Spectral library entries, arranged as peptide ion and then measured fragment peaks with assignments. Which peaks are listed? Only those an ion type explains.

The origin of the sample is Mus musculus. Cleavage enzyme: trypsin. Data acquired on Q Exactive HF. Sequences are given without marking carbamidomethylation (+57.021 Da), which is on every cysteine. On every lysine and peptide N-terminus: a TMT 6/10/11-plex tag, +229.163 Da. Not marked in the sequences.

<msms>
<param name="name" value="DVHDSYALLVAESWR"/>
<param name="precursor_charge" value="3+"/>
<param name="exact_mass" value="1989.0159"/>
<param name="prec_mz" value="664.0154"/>
<mzs>102.06 110.07 136.08 158.09 159.09 171.11 175.12 185.17 199.18 201.09 203.07 213.16 227.18 230.17 246.12 253.09 274.12 288.12 291.17 344.17 345.20 348.68 361.20 383.19 392.20 416.27 431.20 444.27 448.23 464.72 473.73 509.25 553.33 577.27 581.33 648.31 696.35 747.38 765.37 783.38 860.46 918.45 946.45 973.55 1017.49 1044.58</mzs>
<intensities>0.07 0.51 0.31 0.11 0.19 0.07 0.28 0.08 0.05 0.06 0.05 0.04 0.06 0.29 0.08 0.04 0.11 0.04 0.35 0.12 0.32 0.83 0.04 0.65 1.00 0.11 0.06 0.46 0.22 0.29 0.25 0.26 0.04 0.08 0.14 0.30 0.17 0.34 0.06 0.13 0.26 0.04 0.05 0.11 0.06 0.10</intensities>
<assignment>"E immonium" "H immonium" "Y immonium" "y_1-NH3" "W immonium" "internal-VA" "y_1" "internal-LV-CO" "internal-LL-CO" "internal-AE" "internal-DS" "internal-LV" "internal-LL" "whole tag" "internal-SW-CO" "internal-HD" "internal-SW" "internal-AES" "b_3++" "y_2-NH3" "b_1" "b_4++" "y_2" "b_5-H2O++" "b_5++" "a_2" "y_3-NH3" "b_2" "y_3" "b_6-H2O++" "b_6++" "b_7++" "a_3" "y_4" "b_3" "y_5" "b_4" "y_6" "b_5-H2O" "b_5" "y_7" "a_6" "b_6" "y_8" "b_7" "y_9"</assignment>
</msms>
Confidence: very strong

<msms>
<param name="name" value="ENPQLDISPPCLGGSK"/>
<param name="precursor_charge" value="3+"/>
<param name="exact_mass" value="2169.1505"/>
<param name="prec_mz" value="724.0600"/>
<mzs>101.07 102.06 133.04 201.12 226.12 229.12 230.10 230.17 258.09 331.22 355.14 359.21 376.28 445.26 463.31 473.26 520.33 522.79 577.35 670.38 690.44 698.37 811.45 850.47 909.45 926.48 947.52 1039.56 1044.57 1108.59 1126.60</mzs>
<intensities>0.08 0.11 0.10 0.13 0.32 0.08 0.12 1.00 0.24 0.09 0.14 0.21 0.61 0.09 0.31 0.62 0.19 0.42 0.77 0.13 0.37 0.53 0.23 0.19 0.06 0.69 0.24 0.11 0.13 0.08 0.09</intensities>
<assignment>"Q immonium" "E immonium" "C(cam) immonium" "internal-IS" "internal-PQ" "internal-LD" "internal-PC-CO" "whole tag" "internal-PC" "a_1" "internal-PPC" "b_1" "y_1" "a_2" "y_2" "b_2" "y_3" "y_8++" "y_4" "a_4" "y_5" "b_4" "b_5" "y_6" "b_6-NH3" "b_6" "y_7" "b_7" "y_8" "b_8-H2O" "b_8"</assignment>
</msms>
Confidence: very strong